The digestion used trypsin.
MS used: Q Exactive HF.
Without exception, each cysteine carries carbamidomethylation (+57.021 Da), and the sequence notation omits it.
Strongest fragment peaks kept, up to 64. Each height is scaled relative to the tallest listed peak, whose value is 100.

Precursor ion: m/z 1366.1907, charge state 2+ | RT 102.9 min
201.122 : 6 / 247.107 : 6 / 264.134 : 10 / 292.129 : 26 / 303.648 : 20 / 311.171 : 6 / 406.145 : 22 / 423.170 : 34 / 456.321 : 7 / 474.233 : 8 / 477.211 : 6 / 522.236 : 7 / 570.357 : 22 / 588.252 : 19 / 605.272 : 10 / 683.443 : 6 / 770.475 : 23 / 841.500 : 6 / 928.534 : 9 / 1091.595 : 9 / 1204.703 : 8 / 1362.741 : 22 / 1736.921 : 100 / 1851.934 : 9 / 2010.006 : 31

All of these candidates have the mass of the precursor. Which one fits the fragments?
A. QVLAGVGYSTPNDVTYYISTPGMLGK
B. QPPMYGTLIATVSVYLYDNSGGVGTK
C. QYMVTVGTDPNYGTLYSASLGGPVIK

Result: C, QYMVTVGTDPNYGTLYSASLGGPVIK. b and y ions that find a matching peak: 0 for A, 0 for B and 15 for C.

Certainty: almost certain
Peak identities: 456.321: y4; 570.357: y6; 683.443: y7; 770.475: y8; 841.500: y9; 928.534: y10; 1091.595: y11; 1204.703: y12; 1362.741: y14; 1736.921: y17; 1851.934: y18; 2010.006: y20; 292.129: b2; 423.170: b3; 522.236: b4; 406.145: b3-NH3; 605.272: b5-H2O; 264.134: a2; 201.122: internal VT; 311.171: internal GGPV